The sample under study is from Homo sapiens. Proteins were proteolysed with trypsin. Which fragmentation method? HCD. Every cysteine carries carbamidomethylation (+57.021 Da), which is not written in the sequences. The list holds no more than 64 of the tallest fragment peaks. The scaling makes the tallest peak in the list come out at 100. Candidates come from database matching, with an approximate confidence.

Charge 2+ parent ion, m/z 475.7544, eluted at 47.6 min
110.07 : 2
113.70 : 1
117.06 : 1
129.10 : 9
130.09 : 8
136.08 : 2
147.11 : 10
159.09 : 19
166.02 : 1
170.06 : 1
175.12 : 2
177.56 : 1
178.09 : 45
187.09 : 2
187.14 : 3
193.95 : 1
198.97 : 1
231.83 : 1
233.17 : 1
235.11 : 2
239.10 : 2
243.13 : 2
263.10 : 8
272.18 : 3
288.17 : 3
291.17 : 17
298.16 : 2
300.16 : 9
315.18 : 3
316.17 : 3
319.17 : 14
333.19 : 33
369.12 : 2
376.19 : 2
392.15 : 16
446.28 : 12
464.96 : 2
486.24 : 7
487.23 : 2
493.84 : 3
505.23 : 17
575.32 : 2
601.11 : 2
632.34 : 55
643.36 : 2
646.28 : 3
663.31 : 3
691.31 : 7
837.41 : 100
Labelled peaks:
mz,ion
632.34,y5
333.19,y2
159.09,W immonium
291.17,a2
505.23,b4
319.17,b2
446.28,y3
147.11,y1
129.10,y1-18
300.16,GEL internal
130.09,y1-17
486.24,GELW internal
315.18,y2-18
316.17,y2-17
136.08,Y immonium
575.32,y4
243.13,EL internal
376.19,b3
Candidates, best first:
1. (ac)-IYGELWK | 99%
Formula: C47H67N9O12
Monoisotopic mass: 949.4909 Da
Cleavages seen: 5 of 6
Protein: Protein MEMO1 (MEMO1, Q9Y316)
Observed mass: 949.494 Da
Order taken from the database: I1-Y2